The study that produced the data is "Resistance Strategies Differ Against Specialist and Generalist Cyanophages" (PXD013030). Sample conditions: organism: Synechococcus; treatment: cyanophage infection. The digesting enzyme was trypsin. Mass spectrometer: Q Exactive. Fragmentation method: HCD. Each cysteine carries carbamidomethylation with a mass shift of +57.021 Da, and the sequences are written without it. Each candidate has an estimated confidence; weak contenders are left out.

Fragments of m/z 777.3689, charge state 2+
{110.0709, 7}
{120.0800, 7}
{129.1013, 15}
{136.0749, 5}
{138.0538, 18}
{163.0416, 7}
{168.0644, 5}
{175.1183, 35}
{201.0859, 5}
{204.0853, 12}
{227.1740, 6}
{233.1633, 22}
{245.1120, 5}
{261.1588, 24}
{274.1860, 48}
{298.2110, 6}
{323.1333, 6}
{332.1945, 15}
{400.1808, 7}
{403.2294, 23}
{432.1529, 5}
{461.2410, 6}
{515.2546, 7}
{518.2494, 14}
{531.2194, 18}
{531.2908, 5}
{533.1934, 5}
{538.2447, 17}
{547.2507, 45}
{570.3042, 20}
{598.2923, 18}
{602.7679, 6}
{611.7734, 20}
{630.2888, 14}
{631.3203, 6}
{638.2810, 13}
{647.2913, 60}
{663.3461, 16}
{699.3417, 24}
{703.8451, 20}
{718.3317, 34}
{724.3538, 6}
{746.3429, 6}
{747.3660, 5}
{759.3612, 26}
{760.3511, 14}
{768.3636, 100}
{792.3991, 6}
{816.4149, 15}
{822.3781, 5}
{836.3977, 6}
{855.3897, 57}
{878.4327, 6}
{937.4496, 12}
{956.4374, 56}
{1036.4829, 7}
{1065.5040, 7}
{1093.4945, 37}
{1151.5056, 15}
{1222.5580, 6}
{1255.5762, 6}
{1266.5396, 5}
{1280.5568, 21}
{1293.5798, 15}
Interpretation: FLAEHTHAEDEVR - 99%
Molecular formula: C67H100N20O23; Intensity explained: 71%; Bond coverage: 11 of 12; Precursor neutral mass: 1552.723 Da; Order not shown by the fragments: F1-L2
Marked peaks:
immonium H	110.0709
immonium F	120.0800
y1+	175.1183
int AE	201.0859
a2+	233.1633
b2+	261.1588
y2+	274.1860
b3+	332.1945
y3+	403.2294
b4+	461.2410
y4+	518.2494
y9-H2O++	538.2447
y9++	547.2507
a5+	570.3042
b5+	598.2923
y10-H2O++	602.7679
y10++	611.7734
y11-H2O++	638.2810
y5+	647.2913
b6+	699.3417
y6+	718.3317
parent-H2O++	768.3636
b7+	836.3977
y7+	855.3897
y8+	956.4374
b9+	1036.4829
y9+	1093.4945
b10+	1151.5056
b11+	1280.5568
y11+	1293.5798